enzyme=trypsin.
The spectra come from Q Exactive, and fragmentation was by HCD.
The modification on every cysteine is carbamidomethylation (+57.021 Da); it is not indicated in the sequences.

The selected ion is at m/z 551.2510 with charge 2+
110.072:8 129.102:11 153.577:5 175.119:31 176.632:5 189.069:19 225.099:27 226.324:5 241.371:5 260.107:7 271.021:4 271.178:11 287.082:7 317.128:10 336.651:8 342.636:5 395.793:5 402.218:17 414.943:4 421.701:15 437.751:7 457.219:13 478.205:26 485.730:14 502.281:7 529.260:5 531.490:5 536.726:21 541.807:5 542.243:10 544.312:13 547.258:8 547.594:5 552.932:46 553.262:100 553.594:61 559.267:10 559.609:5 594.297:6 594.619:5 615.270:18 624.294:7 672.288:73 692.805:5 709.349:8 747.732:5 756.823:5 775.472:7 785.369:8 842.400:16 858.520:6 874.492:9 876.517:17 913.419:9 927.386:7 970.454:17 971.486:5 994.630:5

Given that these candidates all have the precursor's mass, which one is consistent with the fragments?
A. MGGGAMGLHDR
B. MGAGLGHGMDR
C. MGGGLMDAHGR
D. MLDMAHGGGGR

Answer B: MGAGLGHGMDR. Matches among the b and y ions: 7 for A, 16 for B, 7 for C and 4 for D.

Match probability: 99%
Matched peaks: 110.072 is immonium H, 175.119 is y1, 189.069 is b2, 260.107 is b3, 317.128 is b4, 336.651 is y6++, 421.701 is y8++, 457.219 is y9++, 478.205 is y4, 485.730 is y10++, 542.243 is precursor-H2O++, 615.270 is y5, 624.294 is b7, 672.288 is y6, 785.369 is y7, 842.400 is y8, 927.386 is b10, 970.454 is y10